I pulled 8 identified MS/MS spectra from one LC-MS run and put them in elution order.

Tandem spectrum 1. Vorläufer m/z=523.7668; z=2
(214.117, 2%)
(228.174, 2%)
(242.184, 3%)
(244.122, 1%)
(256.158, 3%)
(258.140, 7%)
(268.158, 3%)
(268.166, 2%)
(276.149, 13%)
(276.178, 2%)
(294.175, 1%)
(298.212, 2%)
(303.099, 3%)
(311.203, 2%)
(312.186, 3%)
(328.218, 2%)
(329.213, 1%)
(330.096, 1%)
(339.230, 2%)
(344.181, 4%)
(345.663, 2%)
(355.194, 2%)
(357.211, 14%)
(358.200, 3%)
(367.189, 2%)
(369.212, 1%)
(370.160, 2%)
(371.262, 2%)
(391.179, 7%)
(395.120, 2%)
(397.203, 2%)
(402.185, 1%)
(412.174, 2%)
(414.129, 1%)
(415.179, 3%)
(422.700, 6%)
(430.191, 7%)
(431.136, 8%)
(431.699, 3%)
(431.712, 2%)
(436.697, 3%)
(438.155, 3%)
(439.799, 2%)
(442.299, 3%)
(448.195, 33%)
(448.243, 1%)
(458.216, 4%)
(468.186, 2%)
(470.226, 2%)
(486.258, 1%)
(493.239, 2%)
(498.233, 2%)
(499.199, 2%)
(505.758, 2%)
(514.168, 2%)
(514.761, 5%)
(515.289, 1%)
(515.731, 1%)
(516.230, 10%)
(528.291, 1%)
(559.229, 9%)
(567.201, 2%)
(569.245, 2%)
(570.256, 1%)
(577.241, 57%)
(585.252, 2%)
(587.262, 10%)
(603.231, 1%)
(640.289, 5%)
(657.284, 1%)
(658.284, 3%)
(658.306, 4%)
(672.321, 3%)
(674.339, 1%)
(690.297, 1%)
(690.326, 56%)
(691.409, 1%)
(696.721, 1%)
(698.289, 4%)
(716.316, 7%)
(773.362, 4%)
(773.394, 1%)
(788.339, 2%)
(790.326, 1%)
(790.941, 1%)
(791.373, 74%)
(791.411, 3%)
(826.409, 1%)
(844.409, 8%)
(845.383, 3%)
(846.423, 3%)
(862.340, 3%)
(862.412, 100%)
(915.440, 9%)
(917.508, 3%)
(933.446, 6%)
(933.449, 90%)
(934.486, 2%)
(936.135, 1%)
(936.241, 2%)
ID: LAATLEGDEK, probability 0.99
Annotated peaks: 862.412 is y8, 933.449 is y9, 791.373 is y7, 577.241 is y5, 690.326 is y6, 448.195 is y4, 357.211 is b4, 276.149 is y2, 559.229 is y5-H2O, 915.440 is y9-H2O, 431.136 is internal-EGDE, 844.409 is y8-H2O, 391.179 is y3, 258.140 is y2-H2O, 430.191 is y4-H2O, 422.700 is y8-H2O(2+), 514.761 is p-H2O(2+), 773.362 is y7-H2O, 458.216 is y9-H2O(2+), 344.181 is internal-TLE, 415.179 is internal-LEGD, 672.321 is y6-H2O, 845.383 is y8-NH3, 228.174 is a3, 345.663 is y6(2+), 431.712 is y8(2+)

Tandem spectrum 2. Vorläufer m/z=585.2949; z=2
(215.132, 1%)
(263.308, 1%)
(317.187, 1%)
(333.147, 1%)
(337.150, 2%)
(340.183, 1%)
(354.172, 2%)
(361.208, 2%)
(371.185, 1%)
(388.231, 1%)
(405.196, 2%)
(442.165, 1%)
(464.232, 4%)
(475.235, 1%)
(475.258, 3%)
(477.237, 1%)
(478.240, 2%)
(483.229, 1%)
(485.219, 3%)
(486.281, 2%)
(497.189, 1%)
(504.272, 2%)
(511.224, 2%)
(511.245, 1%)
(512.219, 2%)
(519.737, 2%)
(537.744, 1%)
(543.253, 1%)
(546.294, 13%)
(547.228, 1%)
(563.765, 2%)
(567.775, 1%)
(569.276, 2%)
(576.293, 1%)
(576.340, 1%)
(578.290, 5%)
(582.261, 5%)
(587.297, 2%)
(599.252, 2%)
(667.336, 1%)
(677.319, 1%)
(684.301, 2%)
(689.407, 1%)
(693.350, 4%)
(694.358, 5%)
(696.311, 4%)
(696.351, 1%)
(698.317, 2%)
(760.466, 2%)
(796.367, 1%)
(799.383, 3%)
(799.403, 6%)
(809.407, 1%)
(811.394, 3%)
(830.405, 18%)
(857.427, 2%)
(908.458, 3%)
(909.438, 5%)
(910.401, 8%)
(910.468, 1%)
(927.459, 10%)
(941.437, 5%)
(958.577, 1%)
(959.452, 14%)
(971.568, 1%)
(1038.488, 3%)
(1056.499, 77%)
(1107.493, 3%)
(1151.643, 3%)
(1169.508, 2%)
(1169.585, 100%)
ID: IPEHFANVDK, probability 0.99
Annotated peaks: 1169.585 is p, 1056.499 is y9, 830.405 is y7, 959.452 is y8, 546.294 is y5, 582.261 is internal-PEHFA, 941.437 is y8-H2O, 693.350 is y6, 908.458 is b8, 1038.488 is y9-H2O, 475.258 is y4, 405.196 is b7(2+), 511.224 is internal-PEHF, 361.208 is y3, 576.293 is p-H2O(2+), 477.237 is b4, 340.183 is b3, 809.407 is b7

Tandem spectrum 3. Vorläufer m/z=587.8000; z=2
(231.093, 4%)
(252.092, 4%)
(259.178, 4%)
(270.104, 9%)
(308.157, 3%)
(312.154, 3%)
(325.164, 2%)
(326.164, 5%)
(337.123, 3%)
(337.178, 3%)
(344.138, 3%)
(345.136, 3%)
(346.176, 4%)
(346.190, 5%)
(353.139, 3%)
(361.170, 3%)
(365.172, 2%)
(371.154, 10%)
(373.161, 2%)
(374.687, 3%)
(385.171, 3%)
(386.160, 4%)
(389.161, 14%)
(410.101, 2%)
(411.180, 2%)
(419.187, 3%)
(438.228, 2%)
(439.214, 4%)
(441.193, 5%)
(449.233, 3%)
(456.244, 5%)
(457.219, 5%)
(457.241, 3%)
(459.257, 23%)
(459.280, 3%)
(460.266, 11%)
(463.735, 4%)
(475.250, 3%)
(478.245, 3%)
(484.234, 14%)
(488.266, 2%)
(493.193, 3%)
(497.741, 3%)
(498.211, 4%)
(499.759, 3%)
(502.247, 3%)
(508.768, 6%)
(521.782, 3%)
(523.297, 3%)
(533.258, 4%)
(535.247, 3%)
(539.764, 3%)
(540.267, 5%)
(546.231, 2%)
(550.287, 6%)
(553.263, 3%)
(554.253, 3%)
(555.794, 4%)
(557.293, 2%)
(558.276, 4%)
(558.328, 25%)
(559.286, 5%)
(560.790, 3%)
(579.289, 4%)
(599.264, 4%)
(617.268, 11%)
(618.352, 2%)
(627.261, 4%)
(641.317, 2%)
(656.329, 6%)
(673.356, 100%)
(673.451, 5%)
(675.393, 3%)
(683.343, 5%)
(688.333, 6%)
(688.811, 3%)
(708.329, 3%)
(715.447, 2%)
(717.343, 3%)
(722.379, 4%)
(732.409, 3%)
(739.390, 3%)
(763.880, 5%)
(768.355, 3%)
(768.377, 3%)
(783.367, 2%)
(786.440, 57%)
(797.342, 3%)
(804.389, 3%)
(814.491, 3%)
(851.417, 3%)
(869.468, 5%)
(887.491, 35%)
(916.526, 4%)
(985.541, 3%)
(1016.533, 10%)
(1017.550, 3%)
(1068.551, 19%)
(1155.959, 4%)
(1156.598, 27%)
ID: GTETLDVINGR, probability 0.99
Annotated peaks: 673.356 is y6, 786.440 is y7, 887.491 is y8, 558.328 is y5, 459.257 is y4, 389.161 is b4, 484.234 is b5-H2O, 617.268 is b6, 1016.533 is y9, 371.154 is b4-H2O, 270.104 is b3-H2O, 656.329 is y6-NH3, 550.287 is y10-H2O(2+), 508.768 is y9(2+), 869.468 is y8-H2O, 346.190 is y3, 559.286 is y10(2+), 579.289 is p-NH3(2+), 599.264 is b6-H2O, 337.178 is y6(2+), 502.247 is b5, 361.170 is a4, 499.759 is y9-H2O(2+)

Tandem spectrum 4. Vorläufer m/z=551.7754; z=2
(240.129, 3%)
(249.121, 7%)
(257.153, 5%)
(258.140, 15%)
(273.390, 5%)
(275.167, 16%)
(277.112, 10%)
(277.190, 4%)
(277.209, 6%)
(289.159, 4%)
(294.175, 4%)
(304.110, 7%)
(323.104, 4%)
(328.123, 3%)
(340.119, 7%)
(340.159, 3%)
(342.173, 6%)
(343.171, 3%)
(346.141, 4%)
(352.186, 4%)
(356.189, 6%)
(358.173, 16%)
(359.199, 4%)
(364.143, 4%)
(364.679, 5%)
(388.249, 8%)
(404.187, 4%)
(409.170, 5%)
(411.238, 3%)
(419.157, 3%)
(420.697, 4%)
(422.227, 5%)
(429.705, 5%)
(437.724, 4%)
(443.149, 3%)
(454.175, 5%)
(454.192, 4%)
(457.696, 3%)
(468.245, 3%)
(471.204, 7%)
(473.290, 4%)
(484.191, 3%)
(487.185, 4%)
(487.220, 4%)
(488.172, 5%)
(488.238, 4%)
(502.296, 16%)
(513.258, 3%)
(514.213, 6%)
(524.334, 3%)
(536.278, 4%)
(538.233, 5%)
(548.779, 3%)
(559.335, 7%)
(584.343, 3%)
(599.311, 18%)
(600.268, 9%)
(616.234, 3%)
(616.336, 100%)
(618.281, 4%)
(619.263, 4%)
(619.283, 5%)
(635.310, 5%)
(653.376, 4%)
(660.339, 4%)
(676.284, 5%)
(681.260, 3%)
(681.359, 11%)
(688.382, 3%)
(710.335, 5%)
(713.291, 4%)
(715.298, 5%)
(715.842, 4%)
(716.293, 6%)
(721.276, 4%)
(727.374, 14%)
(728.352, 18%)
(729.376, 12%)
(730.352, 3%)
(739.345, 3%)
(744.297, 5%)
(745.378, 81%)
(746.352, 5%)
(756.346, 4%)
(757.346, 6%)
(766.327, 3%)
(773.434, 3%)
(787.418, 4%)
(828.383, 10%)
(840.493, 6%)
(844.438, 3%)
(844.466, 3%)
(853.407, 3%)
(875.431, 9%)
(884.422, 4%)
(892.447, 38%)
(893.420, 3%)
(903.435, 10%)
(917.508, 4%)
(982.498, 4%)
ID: [Gln->pyro-Glu]-QVFENNLQK, probability 0.99
Annotated peaks: 616.336 is y5, 745.378 is y6, 892.447 is y7, 599.311 is y5-NH3, 728.352 is y6-NH3, 275.167 is y2, 358.173 is b3, 502.296 is y4, 258.140 is y2-NH3, 727.374 is y6-H2O, 828.383 is b7, 388.249 is y3, 356.189 is internal-NLQ, 342.173 is internal-NNL, 715.298 is b6, 364.679 is y6-NH3(2+), 437.724 is y7-H2O(2+), 487.220 is b4, 340.159 is b3-H2O

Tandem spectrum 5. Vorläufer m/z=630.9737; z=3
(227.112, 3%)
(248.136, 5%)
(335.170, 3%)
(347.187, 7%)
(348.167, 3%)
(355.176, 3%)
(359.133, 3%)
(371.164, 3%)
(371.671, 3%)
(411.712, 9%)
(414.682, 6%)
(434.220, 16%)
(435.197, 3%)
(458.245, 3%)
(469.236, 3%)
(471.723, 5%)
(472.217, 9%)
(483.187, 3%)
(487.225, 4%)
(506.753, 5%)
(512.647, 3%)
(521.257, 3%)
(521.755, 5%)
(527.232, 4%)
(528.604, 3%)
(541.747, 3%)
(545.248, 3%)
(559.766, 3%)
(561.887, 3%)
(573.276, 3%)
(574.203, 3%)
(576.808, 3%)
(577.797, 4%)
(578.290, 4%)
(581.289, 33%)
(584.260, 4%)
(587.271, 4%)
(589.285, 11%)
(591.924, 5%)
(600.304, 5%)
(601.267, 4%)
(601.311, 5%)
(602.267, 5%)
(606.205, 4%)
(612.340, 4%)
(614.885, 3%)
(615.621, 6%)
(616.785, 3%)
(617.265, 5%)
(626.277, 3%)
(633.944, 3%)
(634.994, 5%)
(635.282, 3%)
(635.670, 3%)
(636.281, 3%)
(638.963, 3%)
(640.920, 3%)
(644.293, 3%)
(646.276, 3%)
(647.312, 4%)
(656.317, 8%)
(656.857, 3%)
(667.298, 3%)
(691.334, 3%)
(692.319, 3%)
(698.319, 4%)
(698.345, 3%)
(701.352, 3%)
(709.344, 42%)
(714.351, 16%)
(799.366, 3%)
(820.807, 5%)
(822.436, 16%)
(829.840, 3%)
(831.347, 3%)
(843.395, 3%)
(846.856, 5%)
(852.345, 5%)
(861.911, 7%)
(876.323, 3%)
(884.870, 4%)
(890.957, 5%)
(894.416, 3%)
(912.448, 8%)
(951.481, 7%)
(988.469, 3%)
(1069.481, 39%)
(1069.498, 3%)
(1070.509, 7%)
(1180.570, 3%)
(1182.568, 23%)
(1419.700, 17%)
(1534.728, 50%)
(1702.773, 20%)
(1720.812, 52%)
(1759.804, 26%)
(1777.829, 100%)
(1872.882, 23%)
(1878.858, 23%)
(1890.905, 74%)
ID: IGWDKNPEELQFSAEK, probability 0.99
Annotated peaks: 1777.829 is y15, 1890.905 is p, 1720.812 is y14, 1534.728 is y13, 709.344 is y6, 581.289 is y5, 1759.804 is y15-H2O, 1182.568 is b10, 1702.773 is y14-H2O, 1419.700 is y12, 434.220 is y4, 822.436 is y7, 714.351 is b6, 589.285 is y10(2+), 411.712 is y7(2+), 472.217 is b4, 951.481 is y8, 347.187 is y3, 600.304 is b5, 487.225 is internal-GWDK, 647.312 is b11-NH3(2+), 701.352 is y12-H2O(2+), 469.236 is internal-KNPE, 691.334 is y6-H2O, 692.319 is y6-NH3, 1069.498 is b9, 799.366 is b14-H2O(2+), 359.133 is internal-GWD, 355.176 is y6(2+)

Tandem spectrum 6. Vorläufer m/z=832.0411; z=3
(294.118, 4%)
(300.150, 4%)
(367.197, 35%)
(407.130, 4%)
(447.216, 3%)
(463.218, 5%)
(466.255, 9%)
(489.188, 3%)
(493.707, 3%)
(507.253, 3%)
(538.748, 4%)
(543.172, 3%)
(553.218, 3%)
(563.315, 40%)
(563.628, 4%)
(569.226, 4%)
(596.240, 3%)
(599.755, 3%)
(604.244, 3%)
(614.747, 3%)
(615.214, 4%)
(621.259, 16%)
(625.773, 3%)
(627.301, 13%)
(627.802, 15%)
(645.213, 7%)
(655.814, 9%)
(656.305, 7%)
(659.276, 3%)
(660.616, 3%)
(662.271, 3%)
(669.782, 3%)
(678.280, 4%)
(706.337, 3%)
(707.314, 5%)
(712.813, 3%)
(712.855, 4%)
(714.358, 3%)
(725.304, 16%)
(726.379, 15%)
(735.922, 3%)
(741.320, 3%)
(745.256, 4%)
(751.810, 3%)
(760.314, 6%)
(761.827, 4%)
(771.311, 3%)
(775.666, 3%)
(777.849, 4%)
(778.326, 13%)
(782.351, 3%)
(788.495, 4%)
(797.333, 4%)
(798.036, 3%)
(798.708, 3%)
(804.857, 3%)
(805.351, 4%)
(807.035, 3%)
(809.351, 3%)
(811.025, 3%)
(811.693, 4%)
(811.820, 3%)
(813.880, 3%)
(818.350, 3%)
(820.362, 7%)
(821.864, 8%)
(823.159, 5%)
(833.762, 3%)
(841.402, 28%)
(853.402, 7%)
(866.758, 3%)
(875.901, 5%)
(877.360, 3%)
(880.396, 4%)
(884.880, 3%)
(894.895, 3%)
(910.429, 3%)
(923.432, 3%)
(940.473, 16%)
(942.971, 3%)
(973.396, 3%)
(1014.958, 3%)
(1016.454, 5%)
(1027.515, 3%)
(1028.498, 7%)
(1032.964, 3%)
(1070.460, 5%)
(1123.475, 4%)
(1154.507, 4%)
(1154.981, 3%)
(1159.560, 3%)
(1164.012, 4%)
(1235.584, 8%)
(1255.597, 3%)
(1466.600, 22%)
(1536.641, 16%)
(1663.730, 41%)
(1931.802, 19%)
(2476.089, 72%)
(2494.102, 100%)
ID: GLEYKDFGC[Carbamidomethyl]NGPESVDYPVYGK, probability 0.99
Annotated peaks: 2494.102 is p, 563.315 is y5, 367.197 is y3, 841.402 is y7, 1931.802 is b17, 725.304 is b13-H2O(2+), 940.473 is y8, 1536.641 is b14-H2O, 621.259 is b11(2+), 726.379 is y6, 627.802 is y11(2+)+i, 627.301 is y11(2+), 466.255 is y4, 655.814 is y12(2+), 1235.584 is y11-H2O, 853.402 is b7, 1016.454 is y18(2+), 1070.460 is b9, 463.218 is b4, 300.150 is b3, 669.782 is b12(2+), 818.350 is b15-H2O(2+), 706.337 is b6, 884.880 is b16(2+), 910.429 is b8, 1027.515 is y9, 894.895 is y16(2+), 923.432 is y8-NH3

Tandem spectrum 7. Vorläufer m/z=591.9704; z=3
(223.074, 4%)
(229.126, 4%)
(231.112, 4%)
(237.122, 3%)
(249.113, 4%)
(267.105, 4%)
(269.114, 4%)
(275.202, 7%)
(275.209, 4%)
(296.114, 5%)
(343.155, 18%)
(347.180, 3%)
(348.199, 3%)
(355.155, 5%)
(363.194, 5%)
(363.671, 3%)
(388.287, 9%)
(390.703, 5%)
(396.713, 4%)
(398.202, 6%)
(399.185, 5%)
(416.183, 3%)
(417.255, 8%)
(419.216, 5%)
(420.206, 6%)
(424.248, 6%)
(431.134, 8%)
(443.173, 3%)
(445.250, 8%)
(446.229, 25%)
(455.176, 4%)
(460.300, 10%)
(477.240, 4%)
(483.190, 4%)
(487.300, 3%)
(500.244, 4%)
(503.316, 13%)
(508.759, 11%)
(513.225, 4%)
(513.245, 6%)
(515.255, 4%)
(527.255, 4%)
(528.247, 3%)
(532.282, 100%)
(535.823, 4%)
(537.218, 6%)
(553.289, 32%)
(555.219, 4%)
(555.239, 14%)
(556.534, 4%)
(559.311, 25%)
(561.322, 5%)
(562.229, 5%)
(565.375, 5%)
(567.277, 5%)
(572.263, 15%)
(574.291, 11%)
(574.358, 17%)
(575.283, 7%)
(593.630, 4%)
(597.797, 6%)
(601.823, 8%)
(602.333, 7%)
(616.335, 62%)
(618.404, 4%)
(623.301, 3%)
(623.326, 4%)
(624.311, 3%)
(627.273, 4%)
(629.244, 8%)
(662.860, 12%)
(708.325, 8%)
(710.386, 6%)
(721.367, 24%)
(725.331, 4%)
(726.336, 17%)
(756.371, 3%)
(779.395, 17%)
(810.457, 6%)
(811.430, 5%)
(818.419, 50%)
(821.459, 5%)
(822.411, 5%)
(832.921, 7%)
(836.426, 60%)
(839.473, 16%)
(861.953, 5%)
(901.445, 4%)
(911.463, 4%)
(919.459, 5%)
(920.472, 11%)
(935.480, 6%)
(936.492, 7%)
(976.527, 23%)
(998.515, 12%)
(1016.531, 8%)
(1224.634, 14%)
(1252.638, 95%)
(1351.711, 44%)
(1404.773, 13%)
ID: AGTENVPGIVGYGLAAER, probability 0.90
Annotated peaks: 616.335 is y6, 836.426 is y8, 818.419 is y8-H2O, 553.289 is y11(2+), 446.229 is y4, 559.311 is y5, 343.155 is internal-ENV, 779.395 is y7, 726.336 is b8, 572.263 is b6, 555.239 is b6-NH3, 920.472 is b10-H2O, 601.823 is y12(2+), 708.325 is b8-H2O, 935.480 is y9, 424.248 is internal-PGIVG, 455.176 is b5-H2O

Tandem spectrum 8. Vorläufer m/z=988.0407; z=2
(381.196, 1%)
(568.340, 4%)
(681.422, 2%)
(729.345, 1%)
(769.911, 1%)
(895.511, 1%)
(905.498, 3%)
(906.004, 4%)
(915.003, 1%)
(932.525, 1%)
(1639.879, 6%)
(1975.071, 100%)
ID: VPAATKIDVDETGKITGLF, probability 0.90
Annotated peaks: 1639.879 is b16, 568.340 is b6, 906.004 is b18(2+)+i, 905.498 is b18(2+), 681.422 is b7, 895.511 is b9, 769.911 is b15(2+)

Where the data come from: The proteins underwent trypsin digestion.